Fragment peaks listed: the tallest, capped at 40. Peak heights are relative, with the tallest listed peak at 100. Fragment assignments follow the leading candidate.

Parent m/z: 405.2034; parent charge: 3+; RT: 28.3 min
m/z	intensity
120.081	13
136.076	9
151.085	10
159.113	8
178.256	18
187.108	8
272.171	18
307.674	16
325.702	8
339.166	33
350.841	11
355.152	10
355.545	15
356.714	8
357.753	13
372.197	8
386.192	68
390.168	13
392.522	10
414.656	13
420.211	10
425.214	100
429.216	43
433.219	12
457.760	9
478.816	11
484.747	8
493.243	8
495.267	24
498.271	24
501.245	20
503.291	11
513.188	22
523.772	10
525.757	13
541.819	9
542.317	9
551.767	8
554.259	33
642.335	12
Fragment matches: y3+ +YSR 425.21, y4+ +E 554.26, y6++ +RF 429.22, y7++ +Q 493.24, y6-H2O++ 420.21, b3-H2O+ 339.17, b4-H2O+ 495.27, b5-H2O+ 642.34, b6-H2O++ 386.19, int RFE 433.22, imm F 120.08, imm Y 136.08
Suggested sequence: EVQRFEYSR
Reliability: firm
Mods: none; Molecular formula: C53H80N16O17; Protein match: Dedicator of cytokinesis protein 1 (DOCK1, Q14185); Position in protein: 1433-1441; Taxon: Homo sapiens; Measured neutral mass: 1212.588 Da; Order not shown by the fragments: E1-V2, R4-F5, Y7-R9

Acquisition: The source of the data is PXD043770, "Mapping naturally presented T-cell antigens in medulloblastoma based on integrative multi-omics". Sample organism: Homo sapiens. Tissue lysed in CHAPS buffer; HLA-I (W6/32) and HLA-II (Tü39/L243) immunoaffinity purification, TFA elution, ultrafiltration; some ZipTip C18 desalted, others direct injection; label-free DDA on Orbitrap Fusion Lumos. Conditions of this sample: material: brain tumor tissue; clinical group: medulloblastoma; extract: HLA class I immunoprecipitation (W6/32). The samples were not digested with a protease. Tandem mass spectra were obtained on Orbitrap Fusion Lumos by means of CID fragmentation.